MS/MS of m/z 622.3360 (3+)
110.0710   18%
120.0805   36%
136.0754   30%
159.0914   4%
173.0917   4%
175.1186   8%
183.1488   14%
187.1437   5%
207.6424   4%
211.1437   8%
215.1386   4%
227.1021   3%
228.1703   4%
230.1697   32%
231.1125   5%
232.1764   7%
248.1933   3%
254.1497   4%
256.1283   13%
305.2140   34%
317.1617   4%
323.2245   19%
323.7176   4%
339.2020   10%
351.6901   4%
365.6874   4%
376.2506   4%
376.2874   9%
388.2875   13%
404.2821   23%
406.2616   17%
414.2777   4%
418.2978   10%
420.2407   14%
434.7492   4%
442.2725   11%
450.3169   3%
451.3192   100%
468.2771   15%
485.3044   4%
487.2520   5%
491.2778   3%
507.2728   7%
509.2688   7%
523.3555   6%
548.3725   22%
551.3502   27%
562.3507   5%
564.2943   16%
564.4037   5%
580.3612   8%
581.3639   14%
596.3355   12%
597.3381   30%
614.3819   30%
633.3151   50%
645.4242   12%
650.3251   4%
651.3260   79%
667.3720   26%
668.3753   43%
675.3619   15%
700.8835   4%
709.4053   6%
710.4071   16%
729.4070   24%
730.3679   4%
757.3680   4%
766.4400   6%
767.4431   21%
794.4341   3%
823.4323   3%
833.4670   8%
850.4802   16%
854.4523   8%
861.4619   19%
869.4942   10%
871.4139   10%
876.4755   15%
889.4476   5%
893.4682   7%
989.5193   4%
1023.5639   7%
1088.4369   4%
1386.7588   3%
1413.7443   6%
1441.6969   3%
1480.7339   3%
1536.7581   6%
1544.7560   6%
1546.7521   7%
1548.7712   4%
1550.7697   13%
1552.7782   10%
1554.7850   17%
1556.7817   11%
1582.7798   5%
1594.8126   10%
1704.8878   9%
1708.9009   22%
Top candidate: [+304.2071]-DSGSPLQFDYK[+304.2071]
Estimated probability: 0.99
Competing matches: -
Theoretical neutral mass: 1863.9864 Da | Explained intensity: 37% | Cleavages seen: 9 of 10 | From protein: Ribosomal RNA processing protein 1 homolog B (Rrp1b, Q91YK2) | Position in protein: 284-294 | Protein's organism: Mus musculus | Neutral mass: 1863.986 Da | Stretches of unproven order: P5-L6
Explained peaks:
- 451.3192: y1+
- 651.3260: b4+
- 633.3151: b4-H2O+
- 120.0805: immonium F
- 305.2140: tag ion
- 614.3819: y2+
- 136.0754: immonium Y
- 729.4070: y3+
- 861.4619: b6+
- 564.2943: b3+
- 876.4755: y4+
- 420.2407: b1+
- 339.2020: int. PLQ
- 833.4670: a6+
- 507.2728: b2+
- 989.5193: b7+
- 730.3679: b5-H2O+

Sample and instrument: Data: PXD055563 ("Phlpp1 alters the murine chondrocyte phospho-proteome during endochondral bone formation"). The biological source of the sample is Mus musculus. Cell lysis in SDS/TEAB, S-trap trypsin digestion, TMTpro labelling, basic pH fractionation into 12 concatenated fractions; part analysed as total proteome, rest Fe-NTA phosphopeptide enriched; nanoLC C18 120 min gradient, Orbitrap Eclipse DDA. Sample conditions: material: chondrocytes; extract: total protein (unenriched); fraction: 03. The peptides come from proteins digested with trypsin.